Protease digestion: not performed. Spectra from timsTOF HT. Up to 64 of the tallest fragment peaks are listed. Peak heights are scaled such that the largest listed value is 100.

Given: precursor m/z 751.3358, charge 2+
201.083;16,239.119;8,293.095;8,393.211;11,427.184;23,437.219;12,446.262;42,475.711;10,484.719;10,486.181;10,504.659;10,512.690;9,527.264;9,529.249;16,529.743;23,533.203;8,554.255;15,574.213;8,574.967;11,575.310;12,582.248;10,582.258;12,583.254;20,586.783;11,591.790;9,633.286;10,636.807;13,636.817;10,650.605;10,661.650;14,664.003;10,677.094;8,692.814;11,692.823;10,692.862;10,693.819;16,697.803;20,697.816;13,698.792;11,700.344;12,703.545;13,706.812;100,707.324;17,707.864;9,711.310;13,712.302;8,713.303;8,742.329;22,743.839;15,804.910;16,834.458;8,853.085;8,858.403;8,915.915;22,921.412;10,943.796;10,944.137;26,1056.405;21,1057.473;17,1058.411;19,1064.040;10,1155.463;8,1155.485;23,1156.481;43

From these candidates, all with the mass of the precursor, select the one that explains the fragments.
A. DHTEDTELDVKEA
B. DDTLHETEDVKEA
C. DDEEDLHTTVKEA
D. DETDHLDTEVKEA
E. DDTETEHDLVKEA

Answer: B
Looking at matched b and y ions, we get 5 for A, 8 for B, 6 for C, 6 for D and 5 for E.

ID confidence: 0.99
Peak identities:
706.812  b12(2+)
446.262  y4
1155.485  b10
427.184  b4-H2O
742.329  precursor-H2O(2+)
1056.405  b9
697.803  b12-H2O(2+)
1057.473  y9
529.249  y9(2+)
693.819  y12(2+)
554.255  a5
582.248  b5
633.286  b11-H2O(2+)